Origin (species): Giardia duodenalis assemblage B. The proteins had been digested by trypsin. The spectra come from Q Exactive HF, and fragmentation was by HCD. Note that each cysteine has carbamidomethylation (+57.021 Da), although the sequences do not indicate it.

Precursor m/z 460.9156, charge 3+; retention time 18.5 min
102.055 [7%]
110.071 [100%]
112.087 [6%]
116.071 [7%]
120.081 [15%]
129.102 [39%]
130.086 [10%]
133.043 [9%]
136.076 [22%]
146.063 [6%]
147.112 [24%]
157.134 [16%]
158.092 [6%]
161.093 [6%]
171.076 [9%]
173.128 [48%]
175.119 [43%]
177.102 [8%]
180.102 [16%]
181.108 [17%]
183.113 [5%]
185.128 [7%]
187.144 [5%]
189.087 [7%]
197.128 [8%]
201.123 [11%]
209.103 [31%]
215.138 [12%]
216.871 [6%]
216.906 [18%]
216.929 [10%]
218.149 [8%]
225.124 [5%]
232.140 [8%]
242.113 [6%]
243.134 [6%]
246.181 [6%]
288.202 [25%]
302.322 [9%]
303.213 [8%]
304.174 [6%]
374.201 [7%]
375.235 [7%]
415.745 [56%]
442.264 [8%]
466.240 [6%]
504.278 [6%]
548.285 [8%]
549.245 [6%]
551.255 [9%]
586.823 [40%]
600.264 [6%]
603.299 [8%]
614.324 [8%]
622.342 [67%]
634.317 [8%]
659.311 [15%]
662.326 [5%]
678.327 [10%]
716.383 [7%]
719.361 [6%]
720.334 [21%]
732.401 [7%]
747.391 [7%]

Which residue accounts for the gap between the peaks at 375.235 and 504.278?
Gap of 129.043 observed, consistent with residue mass 129.043 for glutamate (E).

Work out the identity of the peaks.
175.119: y1, 375.235: y3, 504.278: y4, 415.745: y7²⁺, 586.823: y10²⁺, 622.342: y11²⁺, 209.103: b2, 551.255: b5, 158.092: y1-NH3, 304.174: b3-H2O, 181.108: a2, 157.134: AL-CO internal, 173.128: VT-CO internal, 183.113: VT-H2O internal, 185.128: AL internal, 201.123: VT internal, 215.138: LE-CO internal, 225.124: LE-H2O internal, 243.134: LE internal, 102.055: Imm-E, 110.071: Imm-H, 112.087: Imm-R-NH3

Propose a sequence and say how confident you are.
HALNDGRLEVTR
Estimated confidence: confident
Alternatives: none in contention